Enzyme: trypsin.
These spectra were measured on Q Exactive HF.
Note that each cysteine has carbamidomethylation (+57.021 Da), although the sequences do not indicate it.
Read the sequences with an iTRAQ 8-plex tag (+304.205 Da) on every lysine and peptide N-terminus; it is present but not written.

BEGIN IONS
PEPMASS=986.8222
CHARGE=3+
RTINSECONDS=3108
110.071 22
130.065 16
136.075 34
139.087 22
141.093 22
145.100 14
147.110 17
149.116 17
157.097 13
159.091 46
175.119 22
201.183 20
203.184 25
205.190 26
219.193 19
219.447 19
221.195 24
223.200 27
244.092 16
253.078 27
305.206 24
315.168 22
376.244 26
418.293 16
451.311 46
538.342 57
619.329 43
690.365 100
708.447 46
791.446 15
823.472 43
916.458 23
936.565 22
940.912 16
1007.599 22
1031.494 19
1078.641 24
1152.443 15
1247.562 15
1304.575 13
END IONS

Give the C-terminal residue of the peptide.
K (lysine).

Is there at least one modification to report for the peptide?
No, none.

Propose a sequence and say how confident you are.
- AGGEAPEDTDGFDQWAALDGLSK (very strong)

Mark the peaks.
159.091  imm. W
244.092  internal DQ
376.244  b1
451.311  y1
538.342  y2
619.329  b4
690.365  b5
708.447  y4
823.472  y5
916.458  b7
936.565  y6
1007.599  y7
1031.494  b8
1078.641  y8
1247.562  b10
1304.575  b11

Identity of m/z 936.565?
m/z 936.565 = y6; the last 6 residues (LDGLSK), charge 1+.

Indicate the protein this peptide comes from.
Arylsulfatase B (C7M84_001990, A0A3R7PWG7), residues 357 to 379.

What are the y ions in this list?
y1, y2, y4, y5, y6, y7 and y8.